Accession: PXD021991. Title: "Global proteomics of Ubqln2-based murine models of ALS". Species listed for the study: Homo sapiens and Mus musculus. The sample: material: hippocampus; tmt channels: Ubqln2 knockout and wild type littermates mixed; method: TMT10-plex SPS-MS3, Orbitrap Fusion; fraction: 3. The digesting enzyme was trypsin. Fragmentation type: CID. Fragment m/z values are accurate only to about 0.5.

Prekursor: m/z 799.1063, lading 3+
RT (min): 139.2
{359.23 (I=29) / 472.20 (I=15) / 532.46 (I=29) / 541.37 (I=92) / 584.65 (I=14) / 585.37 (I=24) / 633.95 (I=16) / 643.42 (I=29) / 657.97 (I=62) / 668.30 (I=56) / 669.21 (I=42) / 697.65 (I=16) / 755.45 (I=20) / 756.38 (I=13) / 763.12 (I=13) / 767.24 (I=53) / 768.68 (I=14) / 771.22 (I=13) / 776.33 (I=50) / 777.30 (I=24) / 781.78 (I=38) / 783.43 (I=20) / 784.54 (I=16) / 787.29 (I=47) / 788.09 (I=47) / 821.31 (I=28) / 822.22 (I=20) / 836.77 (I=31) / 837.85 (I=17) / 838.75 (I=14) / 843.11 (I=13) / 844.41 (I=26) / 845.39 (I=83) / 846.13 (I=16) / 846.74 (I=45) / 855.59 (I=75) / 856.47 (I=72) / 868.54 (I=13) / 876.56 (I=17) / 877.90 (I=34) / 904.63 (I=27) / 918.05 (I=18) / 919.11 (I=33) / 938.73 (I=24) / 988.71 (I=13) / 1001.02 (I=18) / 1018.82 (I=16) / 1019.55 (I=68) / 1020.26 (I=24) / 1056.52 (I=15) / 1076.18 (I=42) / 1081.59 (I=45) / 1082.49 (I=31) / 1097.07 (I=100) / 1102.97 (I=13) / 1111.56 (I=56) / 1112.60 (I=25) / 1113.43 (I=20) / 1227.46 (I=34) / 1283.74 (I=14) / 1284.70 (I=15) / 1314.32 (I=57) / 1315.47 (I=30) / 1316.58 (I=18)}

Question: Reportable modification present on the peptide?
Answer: Yes: a TMT 6/10/11-plex tag on the N-terminus.

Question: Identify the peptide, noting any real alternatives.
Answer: [TMT6plex]-NSVLSDPGLDSPQTSPVILAR
Confidence: 99%
Also possible: none found

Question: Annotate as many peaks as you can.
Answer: 359.23 [y3+]; 472.20 [y4+]; 541.37 [y10++]; 584.65 [y11++]; 643.42 [b4+]; 657.97 [b11++]; 668.30 [y6+]; 755.45 [y7+]; 776.33 [y15++]; 821.31 [b14++]; 845.39 [b6+]; 856.47 [y8+]; 1018.82 [b18++]; 1081.59 [y10+]; 1082.49 [y10+ M+1]; 1111.56 [b20++]; 1227.46 [b10+]; 1283.74 [y12+]